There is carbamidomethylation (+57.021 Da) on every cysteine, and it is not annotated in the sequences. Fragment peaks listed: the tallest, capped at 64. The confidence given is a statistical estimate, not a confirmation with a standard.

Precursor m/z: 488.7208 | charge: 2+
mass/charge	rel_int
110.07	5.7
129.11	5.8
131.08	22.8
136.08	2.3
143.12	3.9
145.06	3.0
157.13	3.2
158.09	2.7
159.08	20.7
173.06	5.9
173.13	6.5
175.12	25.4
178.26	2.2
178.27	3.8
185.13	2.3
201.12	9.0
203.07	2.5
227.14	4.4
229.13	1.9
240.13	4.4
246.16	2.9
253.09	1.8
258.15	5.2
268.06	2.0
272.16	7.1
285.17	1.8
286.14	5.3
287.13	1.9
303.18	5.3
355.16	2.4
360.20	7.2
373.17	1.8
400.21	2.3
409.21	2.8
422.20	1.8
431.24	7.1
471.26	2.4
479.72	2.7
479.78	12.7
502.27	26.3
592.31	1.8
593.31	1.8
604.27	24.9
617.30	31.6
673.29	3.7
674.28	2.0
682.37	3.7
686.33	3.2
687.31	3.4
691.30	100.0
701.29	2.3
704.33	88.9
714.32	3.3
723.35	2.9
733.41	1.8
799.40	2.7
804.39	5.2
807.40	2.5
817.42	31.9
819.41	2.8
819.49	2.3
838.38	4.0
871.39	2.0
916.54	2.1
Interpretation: DGLSDENAR
Confidence in the match: 99%
Chemical formula: C37H61N13O18
Calculated monoisotopic mass: 975.4258 Da
Mass error: +1.3 ppm
Share of listed intensity explained: 36%
Backbone bonds with an ion: 6 of 8
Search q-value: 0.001
Protein: Probable sodium-dependent phosphate transporter protein (RHE_CH03044, Q2K5S5)
Location: 392-400
Species: Rhizobium etli
Residues the ladder does not order: D1-G2, D5-E6
Assignments: 145.06 [a2], 158.09 [y1-NH3], 173.06 [b2], 175.12 [y1], 229.13 [y2-NH3], 246.16 [y2], 258.15 [a3], 286.14 [b3], 355.16 [b4-H2O], 360.20 [y3], 373.17 [b4], 422.20 [y8-H2O 2+], 479.72 [precursor-H2O 2+], 604.27 [y5], 673.29 [y6-H2O], 674.28 [y6-NH3], 691.30 [y6], 804.39 [y7]
Probably co-isolated: SALSDAQQR, charge 2, m/z 488.25; its peaks: 159.08 [b2], 272.16 [b3], 303.18 [y2], 431.24 [y3], 502.27 [y4], 617.30 [y5], 704.33 [y6], 817.42 [y7]

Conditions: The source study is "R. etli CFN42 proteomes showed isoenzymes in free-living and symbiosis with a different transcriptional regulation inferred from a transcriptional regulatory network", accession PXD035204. Sample: Rhizobium etli CFN 42. The sample: strain: CFN42; material: free-living cells; setting: free-living culture; time: 6 h growth; medium: minimal medium with ammonium chloride and succinate. Proteins were proteolysed with trypsin. Mass spectrometer: LTQ. Fragmentation method: HCD.